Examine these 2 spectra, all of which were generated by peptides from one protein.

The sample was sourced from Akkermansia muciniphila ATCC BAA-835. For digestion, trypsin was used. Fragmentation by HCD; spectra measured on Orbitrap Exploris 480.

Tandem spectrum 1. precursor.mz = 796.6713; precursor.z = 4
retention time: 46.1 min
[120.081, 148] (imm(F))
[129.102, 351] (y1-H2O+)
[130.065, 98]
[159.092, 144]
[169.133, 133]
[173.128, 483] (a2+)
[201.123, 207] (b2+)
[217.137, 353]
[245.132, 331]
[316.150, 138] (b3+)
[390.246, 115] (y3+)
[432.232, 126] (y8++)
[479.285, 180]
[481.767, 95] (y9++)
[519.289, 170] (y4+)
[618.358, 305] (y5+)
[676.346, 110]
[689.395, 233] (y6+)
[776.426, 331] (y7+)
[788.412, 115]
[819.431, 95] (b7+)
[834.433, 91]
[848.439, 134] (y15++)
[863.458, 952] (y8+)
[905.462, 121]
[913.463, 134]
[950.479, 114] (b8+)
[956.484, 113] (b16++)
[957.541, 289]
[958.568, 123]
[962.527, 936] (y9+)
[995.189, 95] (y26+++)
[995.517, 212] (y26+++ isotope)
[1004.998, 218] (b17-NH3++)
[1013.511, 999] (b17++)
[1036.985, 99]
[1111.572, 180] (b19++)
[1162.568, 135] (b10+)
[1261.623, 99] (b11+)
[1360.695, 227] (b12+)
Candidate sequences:
  SLDAYLRMPDVVKFFENPVVSSAVESRK (0.99)

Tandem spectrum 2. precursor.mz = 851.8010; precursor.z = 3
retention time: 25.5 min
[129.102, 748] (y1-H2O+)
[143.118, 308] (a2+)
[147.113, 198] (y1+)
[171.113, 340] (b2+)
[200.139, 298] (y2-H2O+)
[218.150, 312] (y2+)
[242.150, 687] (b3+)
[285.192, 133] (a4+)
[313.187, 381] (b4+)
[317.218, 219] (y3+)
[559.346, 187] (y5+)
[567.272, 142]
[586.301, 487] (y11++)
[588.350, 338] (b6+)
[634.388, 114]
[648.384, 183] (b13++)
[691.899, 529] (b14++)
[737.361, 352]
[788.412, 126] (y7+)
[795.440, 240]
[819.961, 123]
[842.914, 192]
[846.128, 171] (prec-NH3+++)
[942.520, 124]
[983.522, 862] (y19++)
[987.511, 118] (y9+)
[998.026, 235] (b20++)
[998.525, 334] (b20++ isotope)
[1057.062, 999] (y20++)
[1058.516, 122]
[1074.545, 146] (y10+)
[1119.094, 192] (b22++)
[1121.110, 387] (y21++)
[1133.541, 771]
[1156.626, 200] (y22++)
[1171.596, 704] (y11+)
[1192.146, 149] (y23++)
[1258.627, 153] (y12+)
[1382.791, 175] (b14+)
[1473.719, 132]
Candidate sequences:
  GLAAKFPVRGANLSPSAQNDLEVAK (0.99)

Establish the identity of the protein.
Tetratricopeptide repeat protein (Amuc_0543, B2UP11).

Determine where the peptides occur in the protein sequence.
GLAAKFPVRGANLSPSAQNDLEVAK (139-163), SLDAYLRMPDVVKFFENPVVSSAVESRK (241-268).

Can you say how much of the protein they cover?
53 of 340 residues covered (16%).